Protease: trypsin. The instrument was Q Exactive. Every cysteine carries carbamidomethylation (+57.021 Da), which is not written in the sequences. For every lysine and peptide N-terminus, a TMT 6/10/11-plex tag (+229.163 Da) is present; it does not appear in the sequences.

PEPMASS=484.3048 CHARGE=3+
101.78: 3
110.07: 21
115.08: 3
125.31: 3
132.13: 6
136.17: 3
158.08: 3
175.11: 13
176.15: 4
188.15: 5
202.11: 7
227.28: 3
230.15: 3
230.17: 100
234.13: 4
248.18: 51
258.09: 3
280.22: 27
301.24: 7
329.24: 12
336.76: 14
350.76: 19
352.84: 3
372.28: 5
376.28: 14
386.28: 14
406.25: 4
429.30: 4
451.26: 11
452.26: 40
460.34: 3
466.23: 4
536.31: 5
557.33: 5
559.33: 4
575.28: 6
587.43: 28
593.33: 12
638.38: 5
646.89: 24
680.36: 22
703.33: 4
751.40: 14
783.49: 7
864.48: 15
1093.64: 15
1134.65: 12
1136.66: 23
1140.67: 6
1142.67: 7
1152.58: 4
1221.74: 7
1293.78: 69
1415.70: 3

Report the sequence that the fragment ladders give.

A neutral mass of 1449.893 Da follows from the precursor at m/z 484.3048 with charge 3+.

y ladder as read from the C-terminus, with water plus a proton (19.018) as the base:
y1 376.28: +357.26 = K(+229.16)
y2 536.31: +160.03 = C(+57.02)
y3 593.33: +57.02 = G
y4 680.36: +87.03 = S
y5 751.40: +71.04 = A
y6 864.48: +113.08 = L/I
Step from the final y ion to the whole peptide (MH+): 586.42 = K(+229.16) with the terminal +229.16

This spectrum was matched to KLASGCK, which has a computed mass of 1449.895 Da. The mass differences alone cannot distinguish L from I.

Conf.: near certain, 99%
Explained peaks: y(1) at 376.28 | y(2) at 536.31 | y(3) at 593.33 | y(4) at 680.36 | y(5) at 751.40 | y(6) at 864.48 | b(1) at 587.43 | b(2)++ at 350.76 | b(3)++ at 386.28 | cleaved tag at 230.17